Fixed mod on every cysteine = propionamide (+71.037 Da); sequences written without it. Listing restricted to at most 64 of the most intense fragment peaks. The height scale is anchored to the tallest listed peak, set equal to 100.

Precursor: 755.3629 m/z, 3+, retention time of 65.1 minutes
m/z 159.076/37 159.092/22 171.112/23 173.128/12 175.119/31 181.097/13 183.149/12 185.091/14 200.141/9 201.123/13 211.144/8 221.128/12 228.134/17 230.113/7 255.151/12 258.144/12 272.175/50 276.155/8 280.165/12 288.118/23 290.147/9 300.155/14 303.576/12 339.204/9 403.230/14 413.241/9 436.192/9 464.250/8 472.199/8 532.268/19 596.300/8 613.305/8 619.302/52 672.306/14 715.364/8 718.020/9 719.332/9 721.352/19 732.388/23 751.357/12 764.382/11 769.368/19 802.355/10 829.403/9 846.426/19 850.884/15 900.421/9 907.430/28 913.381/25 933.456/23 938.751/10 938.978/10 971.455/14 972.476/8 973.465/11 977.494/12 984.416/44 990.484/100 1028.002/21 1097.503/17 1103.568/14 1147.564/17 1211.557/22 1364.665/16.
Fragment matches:
175.119	y1 +R
290.147	y2 +D
403.230	y3 +L
532.268	y4 +E
619.302	y5 +S
732.388	y6 +L
846.426	y7 +N
933.456	y8 +S
990.484	y9 +G
1103.568	y10 +L
1364.665	y13 +SSS
159.076	b2 +SA
288.118	b3 +E
472.199	b5 +PS
769.368	b8 +PTV
900.421	b9 +M
715.364	y6-17
829.403	y7-17
972.476	y9-18
973.465	y9-17
751.357	b8-18
171.112	internal LG
173.128	internal TV-28
185.091	internal PS
200.141	internal NL-28
201.123	internal TV
228.134	internal NL
258.144	internal SLG
ID: SAEPSPTVMSSSLGSNLSELDR (confident, 99%)
Modified residues: none
Theoretical neutral mass: 2263.0638 Da
Mass error: +1.4 ppm
Matched intensity: 51%
Bonds covered: 15 of 21
Taxon: Bos taurus
Measured neutral mass: 2263.067 Da
Stretches of unproven order: S1-A2, P4-S5, P6-V8

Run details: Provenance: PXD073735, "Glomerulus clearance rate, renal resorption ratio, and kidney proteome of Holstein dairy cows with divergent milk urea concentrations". Organism(s): Bos taurus. The sample: strain: German Holstein; material: kidney cortex and medulla; medium: total mixed ration, 15% crude protein. Digested with trypsin. Data acquired on Q Exactive HF.